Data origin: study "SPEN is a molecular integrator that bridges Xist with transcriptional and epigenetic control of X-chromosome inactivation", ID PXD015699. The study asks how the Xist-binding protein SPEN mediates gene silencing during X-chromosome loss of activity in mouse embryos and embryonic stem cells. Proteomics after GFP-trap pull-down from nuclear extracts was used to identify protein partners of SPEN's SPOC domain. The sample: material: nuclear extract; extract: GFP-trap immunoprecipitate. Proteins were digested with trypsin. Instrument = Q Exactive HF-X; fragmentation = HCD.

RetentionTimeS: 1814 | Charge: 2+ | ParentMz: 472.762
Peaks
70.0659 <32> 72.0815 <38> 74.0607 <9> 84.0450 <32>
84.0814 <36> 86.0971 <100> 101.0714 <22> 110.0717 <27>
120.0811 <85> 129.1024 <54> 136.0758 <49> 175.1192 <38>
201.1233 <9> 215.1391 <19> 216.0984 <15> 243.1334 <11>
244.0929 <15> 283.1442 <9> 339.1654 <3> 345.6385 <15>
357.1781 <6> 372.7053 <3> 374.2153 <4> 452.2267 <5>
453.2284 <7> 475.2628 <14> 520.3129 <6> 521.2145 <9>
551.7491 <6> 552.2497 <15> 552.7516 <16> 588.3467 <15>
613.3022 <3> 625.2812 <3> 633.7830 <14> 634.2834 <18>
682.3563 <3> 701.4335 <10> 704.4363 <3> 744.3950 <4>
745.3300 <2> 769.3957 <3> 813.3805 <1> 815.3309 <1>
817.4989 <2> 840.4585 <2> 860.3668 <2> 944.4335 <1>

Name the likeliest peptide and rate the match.
NELLTAQR, near certain, 99%

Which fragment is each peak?
74.0607 imm T | 84.0450 imm E-H2O | 86.0971 imm L/I | 101.0714 imm Q | 175.1192 y(1) | 216.0984 a(2) | 244.0929 b(2) | 339.1654 b(3)-H2O | 357.1781 b(3) | 374.2153 y(3) | 475.2628 y(4) | 588.3467 y(5) | 701.4335 y(6)

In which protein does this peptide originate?
Kinesin-like protein KIF14 (Kif14, L0N7N1), residues 965 to 972.

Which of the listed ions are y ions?
y1, y3, y4, y5 and y6.

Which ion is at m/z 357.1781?
The ion b(3) gives the peak at m/z 357.1781; it corresponds to the first 3 residues (NEL), charge 1+.

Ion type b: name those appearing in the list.
b2 and b3.